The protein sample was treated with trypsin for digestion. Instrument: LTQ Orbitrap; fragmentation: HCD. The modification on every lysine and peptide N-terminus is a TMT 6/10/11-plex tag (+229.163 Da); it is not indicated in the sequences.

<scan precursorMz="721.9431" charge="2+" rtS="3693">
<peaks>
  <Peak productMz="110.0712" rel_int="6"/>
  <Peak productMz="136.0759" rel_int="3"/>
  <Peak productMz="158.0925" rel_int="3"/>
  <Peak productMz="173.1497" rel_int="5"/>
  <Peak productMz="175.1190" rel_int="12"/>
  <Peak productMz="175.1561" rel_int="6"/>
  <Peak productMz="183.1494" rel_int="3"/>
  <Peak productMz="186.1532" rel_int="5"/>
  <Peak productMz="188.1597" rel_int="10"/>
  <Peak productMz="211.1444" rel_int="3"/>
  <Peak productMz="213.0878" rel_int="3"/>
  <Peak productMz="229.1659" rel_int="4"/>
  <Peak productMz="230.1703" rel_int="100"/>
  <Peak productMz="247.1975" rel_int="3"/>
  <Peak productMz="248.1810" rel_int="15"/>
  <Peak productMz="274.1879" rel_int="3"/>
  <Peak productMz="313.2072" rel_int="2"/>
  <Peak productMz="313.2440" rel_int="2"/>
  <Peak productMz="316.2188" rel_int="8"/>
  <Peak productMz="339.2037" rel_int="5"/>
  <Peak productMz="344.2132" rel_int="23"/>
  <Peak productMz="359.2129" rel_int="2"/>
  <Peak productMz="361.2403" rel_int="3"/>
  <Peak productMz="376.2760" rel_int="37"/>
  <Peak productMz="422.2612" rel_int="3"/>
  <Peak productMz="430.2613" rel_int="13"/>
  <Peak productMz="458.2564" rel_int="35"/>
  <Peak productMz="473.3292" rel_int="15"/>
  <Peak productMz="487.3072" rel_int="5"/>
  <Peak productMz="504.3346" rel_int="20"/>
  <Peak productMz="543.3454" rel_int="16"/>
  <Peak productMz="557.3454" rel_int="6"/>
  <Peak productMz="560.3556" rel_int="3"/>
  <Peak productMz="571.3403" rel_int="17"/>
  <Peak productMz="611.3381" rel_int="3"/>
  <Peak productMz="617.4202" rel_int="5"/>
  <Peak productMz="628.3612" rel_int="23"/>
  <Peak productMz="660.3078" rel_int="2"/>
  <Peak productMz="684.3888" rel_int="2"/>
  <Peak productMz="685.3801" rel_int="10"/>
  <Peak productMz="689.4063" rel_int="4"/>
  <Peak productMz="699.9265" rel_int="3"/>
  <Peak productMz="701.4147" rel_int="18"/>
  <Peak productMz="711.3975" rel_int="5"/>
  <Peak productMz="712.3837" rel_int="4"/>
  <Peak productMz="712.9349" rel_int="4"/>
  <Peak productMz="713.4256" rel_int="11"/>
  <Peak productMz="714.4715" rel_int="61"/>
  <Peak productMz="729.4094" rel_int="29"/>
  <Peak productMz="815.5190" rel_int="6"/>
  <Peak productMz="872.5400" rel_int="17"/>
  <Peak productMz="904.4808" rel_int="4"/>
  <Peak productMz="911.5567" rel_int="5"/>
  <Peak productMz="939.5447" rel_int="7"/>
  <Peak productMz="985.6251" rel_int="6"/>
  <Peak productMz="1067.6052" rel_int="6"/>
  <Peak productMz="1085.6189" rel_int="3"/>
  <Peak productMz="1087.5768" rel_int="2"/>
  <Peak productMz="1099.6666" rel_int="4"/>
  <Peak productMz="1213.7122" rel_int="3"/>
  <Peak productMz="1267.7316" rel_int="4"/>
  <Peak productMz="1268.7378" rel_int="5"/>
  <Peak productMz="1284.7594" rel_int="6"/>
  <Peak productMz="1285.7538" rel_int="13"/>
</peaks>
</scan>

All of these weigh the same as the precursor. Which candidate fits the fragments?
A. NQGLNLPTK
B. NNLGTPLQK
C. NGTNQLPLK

B
b and y ion matches: 4 for A, 15 for B and 4 for C.

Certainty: very high
Peak annotations: int PL-CO = 183.1494 | int PL = 211.1444 | tag ion = 230.1703 | a(1) = 316.2188 | int PLQ = 339.2037 | b(1) = 344.2132 | y(1) = 376.2760 | a(2) = 430.2613 | b(2) = 458.2564 | y(2)-NH3 = 487.3072 | y(2) = 504.3346 | a(3) = 543.3454 | b(3) = 571.3403 | b(4)-NH3 = 611.3381 | y(3) = 617.4202 | b(4) = 628.3612 | a(5) = 701.4147 | b(5)-H2O = 711.3975 | b(5)-NH3 = 712.3837 | precursor-H2O++ = 712.9349 | precursor-NH3++ = 713.4256 | y(4) = 714.4715 | b(5) = 729.4094 | y(5) = 815.5190 | y(6) = 872.5400 | a(7) = 911.5567 | b(7) = 939.5447 | y(7) = 985.6251 | b(8) = 1067.6052 | y(8) = 1099.6666